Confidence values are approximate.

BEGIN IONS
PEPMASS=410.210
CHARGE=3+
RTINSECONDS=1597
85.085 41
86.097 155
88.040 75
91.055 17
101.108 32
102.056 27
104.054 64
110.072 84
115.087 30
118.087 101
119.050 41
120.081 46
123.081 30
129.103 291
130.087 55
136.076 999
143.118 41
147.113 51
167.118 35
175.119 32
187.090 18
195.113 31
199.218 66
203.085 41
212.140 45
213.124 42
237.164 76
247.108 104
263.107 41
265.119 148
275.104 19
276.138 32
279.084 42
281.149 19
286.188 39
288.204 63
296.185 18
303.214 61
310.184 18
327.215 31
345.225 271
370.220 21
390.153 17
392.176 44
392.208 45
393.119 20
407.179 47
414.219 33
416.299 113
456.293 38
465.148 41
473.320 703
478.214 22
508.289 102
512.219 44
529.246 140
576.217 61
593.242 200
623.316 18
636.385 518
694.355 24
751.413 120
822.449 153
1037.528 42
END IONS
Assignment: KM[Oxidation]MADYGIRK
How sure: likely, 80%
Also possible: KMM[Oxidation]ADYGIRK (unlikely, 20%)
Positional isomers that this scan does not fully resolve.
From protein: Ubiquitin D (UBD, O15205)
Protein positions: 143-152
Organism: Homo sapiens
Neutral mass: 1227.608 Da
Annotation under the best match: 86.097: imm(L/I) | 88.040: imm(D) | 101.108: a1 | 104.054: imm(M) | 129.103: y1-H2O | 130.087: y1-NH3 | 136.076: imm(Y) | 147.113: y1 | 203.085: int. MA | 212.140: b2-CH4SO | 237.164: y4++ | 276.138: b2 | 279.084: int. M[Oxidation]M | 286.188: y2-NH3 | 303.214: y2 | 310.184: y5-NH3++ | 327.215: int. GIR | 390.153: b3-NH3 | 407.179: b3 | 414.219: b4-CH4SO | 416.299: y3 | 456.293: y4-NH3 | 465.148: int. M[Oxidation]MAD | 473.320: y4 | 478.214: b4 | 529.246: b5-CH4SO | 576.217: b5-NH3 | 593.242: b5 | 636.385: y5 | 751.413: y6 | 822.449: y7

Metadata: The sample was sourced from Homo sapiens. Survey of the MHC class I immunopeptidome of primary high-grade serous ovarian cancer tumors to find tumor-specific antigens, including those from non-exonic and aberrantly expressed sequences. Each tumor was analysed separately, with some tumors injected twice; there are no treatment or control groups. The sample: material: ovarian tumor tissue; clinical group: high-grade serous ovarian carcinoma; extract: MHC class I immunoprecipitated peptides (W6/32). Proteolytic digestion was not part of the sample preparation. Instrument: Q Exactive HF.